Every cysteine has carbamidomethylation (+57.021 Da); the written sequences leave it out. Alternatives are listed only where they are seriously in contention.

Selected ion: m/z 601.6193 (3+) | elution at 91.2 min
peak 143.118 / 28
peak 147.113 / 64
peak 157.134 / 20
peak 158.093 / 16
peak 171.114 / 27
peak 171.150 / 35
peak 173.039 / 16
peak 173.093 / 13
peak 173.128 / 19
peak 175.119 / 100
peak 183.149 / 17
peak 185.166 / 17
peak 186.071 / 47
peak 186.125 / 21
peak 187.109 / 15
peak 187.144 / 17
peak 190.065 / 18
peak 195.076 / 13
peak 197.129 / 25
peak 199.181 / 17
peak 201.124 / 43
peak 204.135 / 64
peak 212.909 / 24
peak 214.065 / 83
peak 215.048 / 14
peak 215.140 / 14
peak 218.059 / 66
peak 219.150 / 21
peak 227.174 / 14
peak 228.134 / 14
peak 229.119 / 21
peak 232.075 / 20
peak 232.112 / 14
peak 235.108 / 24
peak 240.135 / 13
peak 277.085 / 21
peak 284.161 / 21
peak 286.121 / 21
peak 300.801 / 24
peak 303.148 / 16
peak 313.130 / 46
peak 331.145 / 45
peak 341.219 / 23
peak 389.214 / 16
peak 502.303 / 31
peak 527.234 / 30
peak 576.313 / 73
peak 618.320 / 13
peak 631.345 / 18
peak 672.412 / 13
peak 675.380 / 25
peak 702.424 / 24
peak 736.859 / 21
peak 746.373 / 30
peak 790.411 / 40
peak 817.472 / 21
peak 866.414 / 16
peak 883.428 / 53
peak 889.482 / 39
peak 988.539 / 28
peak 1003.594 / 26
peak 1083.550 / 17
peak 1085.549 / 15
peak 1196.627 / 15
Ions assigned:
- 147.113: y1
- 186.125: y2-H2O
- 187.109: y2-NH3
- 190.065: a2
- 204.135: y2
- 218.059: b2
- 303.148: a3
- 313.130: b3-H2O
- 331.145: b3
- 631.345: y6
- 736.859: y13++
- 746.373: y7
- 866.414: y8-NH3
- 883.428: y8
- 1083.550: y10
- 1196.627: y11
Peptide: CGIEM[+15.9949]LSLHDAENLGK - 0.99
PTMs: oxidation on M5; Explained intensity: 30%; Backbone bonds with an ion: 9 of 15; Protein: Long-chain-fatty-acid--CoA ligase 5 (Acsl5, O88813); Position in protein: 226-241; Organism: Rattus norvegicus; Precursor neutral mass: 1801.836 Da; Residues the ladder does not order: C1-G2, E4-M5, S7-L8, A11-L14

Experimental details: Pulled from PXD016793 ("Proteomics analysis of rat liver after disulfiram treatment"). Sample organism: Rattus norvegicus. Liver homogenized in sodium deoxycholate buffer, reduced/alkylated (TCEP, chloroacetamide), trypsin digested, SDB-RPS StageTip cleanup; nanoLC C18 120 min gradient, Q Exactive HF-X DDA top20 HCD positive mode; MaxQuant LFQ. The sample: strain: Sprague-Dawley; material: liver; treatment: none (standard diet alone); dose: 0 mg/kg body weight; medium: standard diet; time: 12 weeks. enzyme=trypsin. Fragmentation used: HCD.